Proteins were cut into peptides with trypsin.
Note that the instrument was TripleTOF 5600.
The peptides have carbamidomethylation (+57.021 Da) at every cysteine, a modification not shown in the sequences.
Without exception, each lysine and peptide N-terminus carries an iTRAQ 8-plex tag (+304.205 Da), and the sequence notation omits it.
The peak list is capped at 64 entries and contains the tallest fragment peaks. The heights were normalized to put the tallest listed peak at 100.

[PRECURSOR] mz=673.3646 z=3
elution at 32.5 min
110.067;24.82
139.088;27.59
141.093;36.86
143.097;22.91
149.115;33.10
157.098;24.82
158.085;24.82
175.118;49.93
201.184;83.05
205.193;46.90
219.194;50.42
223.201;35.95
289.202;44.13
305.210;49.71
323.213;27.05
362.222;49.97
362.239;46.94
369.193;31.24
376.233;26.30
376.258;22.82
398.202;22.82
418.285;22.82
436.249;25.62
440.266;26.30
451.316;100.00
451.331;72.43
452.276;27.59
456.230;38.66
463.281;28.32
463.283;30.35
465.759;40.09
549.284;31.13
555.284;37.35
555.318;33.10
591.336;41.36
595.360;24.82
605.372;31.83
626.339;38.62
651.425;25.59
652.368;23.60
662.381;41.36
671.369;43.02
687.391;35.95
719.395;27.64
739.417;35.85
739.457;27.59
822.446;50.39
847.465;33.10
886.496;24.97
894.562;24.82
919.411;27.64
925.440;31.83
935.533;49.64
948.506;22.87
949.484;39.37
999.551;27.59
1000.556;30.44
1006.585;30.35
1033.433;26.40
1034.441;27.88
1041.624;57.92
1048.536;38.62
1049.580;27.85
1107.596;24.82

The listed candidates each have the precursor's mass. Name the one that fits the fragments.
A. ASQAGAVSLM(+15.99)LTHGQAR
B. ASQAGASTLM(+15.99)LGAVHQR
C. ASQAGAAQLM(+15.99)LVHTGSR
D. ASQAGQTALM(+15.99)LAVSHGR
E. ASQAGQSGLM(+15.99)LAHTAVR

Result: D, ASQAGQTALM(+15.99)LAVSHGR. Looking at matched b and y ions, we get 5 for A, 5 for B, 5 for C, 12 for D and 6 for E.

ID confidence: 99%
Peak annotations: 175.12 = y1 | 305.21 = whole tag | 591.34 = b3 | 662.38 = b4 | 456.23 = y4 | 626.34 = y6 | 739.42 = y7 | 847.47 = b6 | 369.19 = y3 | 1000.56 = y9 13C | 463.28 = b2 | 719.40 = b5 | 999.55 = y9 | 948.51 = b7